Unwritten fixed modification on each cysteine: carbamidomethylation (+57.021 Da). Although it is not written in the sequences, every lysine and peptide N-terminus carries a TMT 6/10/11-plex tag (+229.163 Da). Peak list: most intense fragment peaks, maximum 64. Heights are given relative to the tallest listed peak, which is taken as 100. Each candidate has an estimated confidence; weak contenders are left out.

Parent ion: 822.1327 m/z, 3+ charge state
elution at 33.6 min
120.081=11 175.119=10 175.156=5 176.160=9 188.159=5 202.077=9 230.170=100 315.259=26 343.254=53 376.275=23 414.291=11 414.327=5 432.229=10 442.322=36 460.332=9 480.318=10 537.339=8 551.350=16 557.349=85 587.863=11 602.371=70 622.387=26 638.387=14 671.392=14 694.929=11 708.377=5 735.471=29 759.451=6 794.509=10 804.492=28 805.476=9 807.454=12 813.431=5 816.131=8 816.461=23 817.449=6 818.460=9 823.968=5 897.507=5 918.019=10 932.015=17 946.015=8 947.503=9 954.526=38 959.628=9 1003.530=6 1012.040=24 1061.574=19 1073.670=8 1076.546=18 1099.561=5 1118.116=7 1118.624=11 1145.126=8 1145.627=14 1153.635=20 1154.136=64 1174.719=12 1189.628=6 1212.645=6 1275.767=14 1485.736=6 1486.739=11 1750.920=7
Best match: IVN(deam)NFEEITTNKPEK
Reliability: almost certain
Other candidates: none
PTMs: deamidation on N3
Precursor mass error: -2.7 ppm
Explained intensity: 65%
Bond coverage: 13 of 14
Observed mass: 2463.376 Da
Assignments: 376.28 = y1+; 602.37 = y3+; 959.63 = y4+; 480.32 = y4++; 1073.67 = y5+; 537.34 = y5++; 1174.72 = y6+; 587.86 = y6++; 1275.77 = y7+; 638.39 = y7++; 694.93 = y8++; 759.45 = y9++; 823.97 = y10++; 897.51 = y11++; 954.53 = y12++; 1012.04 = y13++; 1061.57 = y14++; 343.25 = b1+; 442.32 = b2+; 557.35 = b3+; 671.39 = b4+; 818.46 = b5+; 947.50 = b6+; 1076.55 = b7+; 1189.63 = b8+; 932.02 = b12++; 946.02 = y12-NH3++; 1003.53 = y13-NH3++; 315.26 = a1+; 414.33 = a2+; 816.13 = precursor-H2O+++; 816.46 = precursor-NH3+++; 120.08 = imm. F; 230.17 = tag ion

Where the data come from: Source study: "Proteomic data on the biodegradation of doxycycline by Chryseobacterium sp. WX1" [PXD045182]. The sample material stems from Chryseobacterium sp. P567. Sample conditions: strain: WX1; material: cells; time: 24 h; medium: doxycycline degradation medium. Enzymatic digestion was performed using trypsin. The instrument was Orbitrap Exploris 480, and the fragmentation method was HCD.